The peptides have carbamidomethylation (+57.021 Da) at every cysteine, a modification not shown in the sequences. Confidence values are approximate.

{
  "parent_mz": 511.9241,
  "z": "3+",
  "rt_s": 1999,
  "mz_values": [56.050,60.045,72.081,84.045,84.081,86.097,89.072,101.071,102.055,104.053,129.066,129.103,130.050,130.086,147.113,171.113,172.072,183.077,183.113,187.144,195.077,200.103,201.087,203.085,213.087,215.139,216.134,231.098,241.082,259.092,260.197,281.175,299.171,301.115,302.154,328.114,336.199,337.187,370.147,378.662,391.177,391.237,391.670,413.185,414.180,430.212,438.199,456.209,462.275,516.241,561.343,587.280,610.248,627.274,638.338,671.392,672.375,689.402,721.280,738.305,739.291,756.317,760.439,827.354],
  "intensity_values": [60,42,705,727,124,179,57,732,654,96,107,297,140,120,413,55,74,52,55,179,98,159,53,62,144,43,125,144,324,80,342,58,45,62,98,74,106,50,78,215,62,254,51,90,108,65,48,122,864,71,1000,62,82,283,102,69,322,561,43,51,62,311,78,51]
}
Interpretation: EESKGNEAQVAMIK
How sure: secure
Modifications: none | Cleavages seen: 8 of 13 | Protein: Protein BMH2 (CNAG_05235, J9VS17) | Position in protein: 70-83 | Protein's organism: Cryptococcus neoformans | Precursor neutral mass: 1532.750 Da | Residues whose order the peaks leave open: S3-E7
Ion assignments: {"y5": 561.343, "y4": 462.275, "Q immonium": 101.071, "E-H2O immonium": 84.045, "V immonium": 72.081, "a1": 102.055, "y6": 689.402, "y1": 147.113, "y2": 260.197, "b2-H2O": 241.082, "y6-NH3": 672.375, "b7-H2O": 756.317, "y1-H2O": 129.103, "b6-H2O": 627.274, "y3": 391.237, "b7-H2O(2+)": 378.662, "L/I immonium": 86.097, "internal-AQ": 200.103, "a2": 231.098, "internal-SK": 216.134, "K-NH3 immonium": 84.081, "b4-H2O": 456.209, "y1-NH3": 130.086, "b8-H2O(2+)": 414.180, "y12(2+)": 638.338, "internal-VAM": 302.154, "M immonium": 104.053, "b2": 259.092, "y7": 760.439, "b3-H2O": 328.114, "internal-GN": 172.072, "internal-QVAM": 430.212, "internal-GNE": 301.115, "internal-AM": 203.085, "y5(2+)": 281.175, "internal-VA": 171.113, "internal-EA": 201.087, "internal-EA-H2O": 183.077, "b8-H2O": 827.354, "internal-AQV": 299.171, "S immonium": 60.045}

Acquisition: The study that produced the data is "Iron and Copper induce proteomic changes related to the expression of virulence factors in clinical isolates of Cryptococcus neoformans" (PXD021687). The sample is from Cryptococcus neoformans VNI. The sample: strain: clinical isolate 2807 (VNI); material: cytoplasmic protein extract of yeast cells; medium: minimal medium. The digesting enzyme was trypsin. Run on Q Exactive HF.